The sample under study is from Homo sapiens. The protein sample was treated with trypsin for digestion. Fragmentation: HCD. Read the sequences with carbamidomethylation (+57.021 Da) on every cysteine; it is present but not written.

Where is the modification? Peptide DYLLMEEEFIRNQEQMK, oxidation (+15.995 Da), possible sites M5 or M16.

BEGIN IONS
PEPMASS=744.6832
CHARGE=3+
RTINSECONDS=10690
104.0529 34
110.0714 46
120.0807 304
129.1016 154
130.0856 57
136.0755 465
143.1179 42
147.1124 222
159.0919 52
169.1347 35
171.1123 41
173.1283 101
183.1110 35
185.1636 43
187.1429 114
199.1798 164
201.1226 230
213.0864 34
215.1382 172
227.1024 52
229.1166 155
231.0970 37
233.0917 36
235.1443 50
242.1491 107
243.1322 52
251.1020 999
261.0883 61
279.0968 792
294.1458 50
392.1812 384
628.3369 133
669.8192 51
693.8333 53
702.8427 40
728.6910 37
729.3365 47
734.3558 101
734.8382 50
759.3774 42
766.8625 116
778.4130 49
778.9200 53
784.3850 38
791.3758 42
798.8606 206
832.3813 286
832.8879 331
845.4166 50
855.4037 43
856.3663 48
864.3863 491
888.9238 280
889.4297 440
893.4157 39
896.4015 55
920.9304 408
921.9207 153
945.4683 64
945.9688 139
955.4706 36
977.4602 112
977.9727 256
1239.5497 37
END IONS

The assignment to M16 agrees with y10++ at 669.8192, y11++ at 734.3558 and y12++ at 798.8606, while the assignment to M5 does not. The peptide is DYLLMEEEFIRNQEQM[Oxidation]K, with the modification on M16.

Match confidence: 99%
Identified fragments:
  251.10 a2
  279.10 b2
  864.39 y13++
  136.08 immonium Y
  889.43 y14-CH4SO++ M+1
  920.93 y14++
  392.18 b3
  832.89 b13-NH3++
  120.08 immonium F
  832.38 b13-H2O++
  888.92 y14-CH4SO++
  147.11 y1
  798.86 y12++
  129.10 y1-H2O
  945.97 y15-CH4SO++ M+1
  766.86 y12-CH4SO++
  977.46 y15++
  734.36 y11++
  945.47 y15-CH4SO++
  261.09 b2-H2O
  130.09 y1-NH3
  669.82 y10++
  294.15 y2
  104.05 immonium M